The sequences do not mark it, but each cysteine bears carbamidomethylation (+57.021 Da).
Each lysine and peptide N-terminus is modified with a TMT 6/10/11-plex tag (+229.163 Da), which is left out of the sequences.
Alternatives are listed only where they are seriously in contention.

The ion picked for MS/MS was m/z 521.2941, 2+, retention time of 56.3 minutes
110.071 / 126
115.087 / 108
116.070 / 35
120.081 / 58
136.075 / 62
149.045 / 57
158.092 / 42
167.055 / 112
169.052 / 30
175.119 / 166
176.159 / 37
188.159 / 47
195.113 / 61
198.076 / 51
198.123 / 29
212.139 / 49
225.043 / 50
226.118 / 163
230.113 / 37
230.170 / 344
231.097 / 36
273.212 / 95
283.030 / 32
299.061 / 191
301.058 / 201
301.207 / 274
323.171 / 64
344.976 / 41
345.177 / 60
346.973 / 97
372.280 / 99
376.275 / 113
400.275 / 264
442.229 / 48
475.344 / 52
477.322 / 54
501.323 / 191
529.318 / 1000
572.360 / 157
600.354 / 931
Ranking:
- AVEAPPQT	0.98
Molecular formula: C43[13C]4H77N10[15N]O15; Calculated monoisotopic mass: 1040.5705 Da; Precursor mass error: +3.0 ppm; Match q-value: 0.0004; Protein: Deoxynucleotidyltransferase terminal-interacting protein 1 (DNTTIP1, Q9H147); Species: Homo sapiens; Measured neutral mass: 1040.574 Da
Assigned peaks: 529.318 b3, 600.354 b4, 230.170 tag ion, 301.207 b1, 400.275 b2, 501.323 a3, 226.118 internal PQ, 572.360 a4, 372.280 a2, 273.212 a1, 323.171 internal PPQ, 195.113 internal PP, 345.177 y3, 442.229 y4, 230.113 y2-H2O, 231.097 y2-NH3, 198.123 internal PQ-CO

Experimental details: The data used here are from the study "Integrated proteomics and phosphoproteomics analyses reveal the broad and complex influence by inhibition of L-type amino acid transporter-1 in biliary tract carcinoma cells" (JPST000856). This one is from Homo sapiens. Recorded for this sample: strain: KKU-213; material: biliary tract cancer cells; extract: whole proteome. Proteins were digested with trypsin. The measurements were made on Q Exactive.